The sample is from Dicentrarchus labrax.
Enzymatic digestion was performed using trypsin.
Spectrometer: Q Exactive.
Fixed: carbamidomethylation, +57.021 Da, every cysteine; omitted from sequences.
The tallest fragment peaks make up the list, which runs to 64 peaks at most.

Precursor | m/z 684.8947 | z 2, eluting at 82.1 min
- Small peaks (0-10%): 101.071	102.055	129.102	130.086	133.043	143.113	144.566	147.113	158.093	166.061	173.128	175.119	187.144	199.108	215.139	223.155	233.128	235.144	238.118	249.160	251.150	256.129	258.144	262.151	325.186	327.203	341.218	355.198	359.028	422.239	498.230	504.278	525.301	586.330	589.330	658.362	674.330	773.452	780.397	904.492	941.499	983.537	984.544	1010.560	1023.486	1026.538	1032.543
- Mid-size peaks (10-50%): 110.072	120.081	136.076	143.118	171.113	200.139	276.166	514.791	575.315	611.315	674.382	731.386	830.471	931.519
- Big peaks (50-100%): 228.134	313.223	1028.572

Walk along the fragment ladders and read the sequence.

The precursor is at m/z 684.8947, its charge is 2+, and its neutral mass is 1367.775 Da.

Take water plus a proton (19.018) as the start and read the y series from the C-terminus:
y1 175.119: +156.101 = R
y2 276.166: +101.047 = T
y4 504.278: +228.112 = a gap that may be D + L/I, or E + V, or M + P (this step gives no order)
y5 575.315: +71.037 = A
y6 674.382: +99.067 = V
y7 773.452: +99.070 = V
y8 830.471: +57.019 = G
y9 931.519: +101.048 = T
y10 1028.572: +97.053 = P
Interval from the last y ion to the full peptide (MH+): 340.21 = a gap that this step does not resolve

Series: b; read from: N-terminus; start: a proton (1.007):
b2 171.113: +170.106 = a gap that may be A + V, or G + L/I (this step gives no order)
b3 228.134: +57.021 = G
b4 341.218: +113.084 = L/I

Putting the steps together: [170.106]GLPTGVVA[228.112]TR. This is not a full sequence. Mass does not tell L from I, so L stands for either.

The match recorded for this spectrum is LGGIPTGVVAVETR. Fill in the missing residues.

LG weighs 170.106, for the gap of 170.106.
VE weighs 228.111, for the gap of 228.112.
Peptide mass: 1367.777 Da (calculated).

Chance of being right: 99%
Peak labels: {"y1 +R": 175.119, "y2 +T": 276.166, "y4 +VE": 504.278, "y5 +A": 575.315, "y6 +V": 674.382, "y7 +V": 773.452, "y8 +G": 830.471, "y9 +T": 931.519, "y10 +P": 1028.572, "y10^2": 514.791, "b2 +LG": 171.113, "b3 +G": 228.134, "b4 +I": 341.218, "y1-NH3": 158.093, "y10-H2O": 1010.560, "a2": 143.118, "a3": 200.139, "a4": 313.223, "PT internal": 199.108, "PTG-H2O internal": 238.118, "PTG internal": 256.129, "TGV internal": 258.144, "GGIP internal": 325.186, "GVVA internal": 327.203, "PTGV internal": 355.198, "PTGVVA internal": 525.301, "E immonium": 102.055}